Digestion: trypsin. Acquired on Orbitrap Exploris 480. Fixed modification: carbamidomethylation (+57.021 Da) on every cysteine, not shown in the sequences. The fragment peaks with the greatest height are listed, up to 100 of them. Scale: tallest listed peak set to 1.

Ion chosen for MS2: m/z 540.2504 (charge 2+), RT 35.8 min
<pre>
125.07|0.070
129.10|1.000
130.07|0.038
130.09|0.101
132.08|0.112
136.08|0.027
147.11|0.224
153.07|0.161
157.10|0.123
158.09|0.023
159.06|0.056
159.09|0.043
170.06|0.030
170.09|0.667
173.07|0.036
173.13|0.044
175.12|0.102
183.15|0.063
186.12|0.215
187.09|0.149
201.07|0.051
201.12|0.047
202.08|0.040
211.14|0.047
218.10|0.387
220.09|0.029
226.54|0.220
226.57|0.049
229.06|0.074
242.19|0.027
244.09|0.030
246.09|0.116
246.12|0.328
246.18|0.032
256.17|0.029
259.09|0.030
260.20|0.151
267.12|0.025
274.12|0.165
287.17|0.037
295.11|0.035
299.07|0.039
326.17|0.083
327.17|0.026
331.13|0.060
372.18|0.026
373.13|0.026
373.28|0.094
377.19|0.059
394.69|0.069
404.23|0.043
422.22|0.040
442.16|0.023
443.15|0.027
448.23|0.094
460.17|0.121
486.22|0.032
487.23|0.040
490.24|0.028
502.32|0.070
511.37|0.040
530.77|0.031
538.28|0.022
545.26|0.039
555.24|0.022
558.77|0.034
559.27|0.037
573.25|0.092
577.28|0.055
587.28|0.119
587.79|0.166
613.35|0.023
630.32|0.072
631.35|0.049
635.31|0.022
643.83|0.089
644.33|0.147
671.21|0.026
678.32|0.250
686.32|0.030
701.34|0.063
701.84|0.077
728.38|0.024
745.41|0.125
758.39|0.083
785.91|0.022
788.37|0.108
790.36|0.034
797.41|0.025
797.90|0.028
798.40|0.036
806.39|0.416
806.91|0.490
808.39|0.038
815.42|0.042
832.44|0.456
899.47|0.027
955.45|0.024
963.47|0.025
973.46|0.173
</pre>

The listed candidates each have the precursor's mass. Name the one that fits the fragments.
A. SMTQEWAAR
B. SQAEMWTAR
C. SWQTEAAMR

Option: C; peptide: SWQTEAAMR. Matched b and y ions: 1 for A, 1 for B and 7 for C.

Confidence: high
Labelled peaks:
158.09  y1-NH3+
159.09  immonium W
175.12  y1+
246.12  a2+
274.12  b2+
377.19  y3+
394.69  y7-H2O++
448.23  y4+
559.27  y5-H2O+
577.28  y5+
678.32  y6+
788.37  y7-H2O+
806.39  y7+
Apparently also in the isolation window: NMSNEELLK (2+), giving y1+ 147.11, b2+ 246.09, y2+ 260.20, y3+ 373.28, y4+ 502.32, y6+ 745.41, y7+ 832.44, y8+ 963.47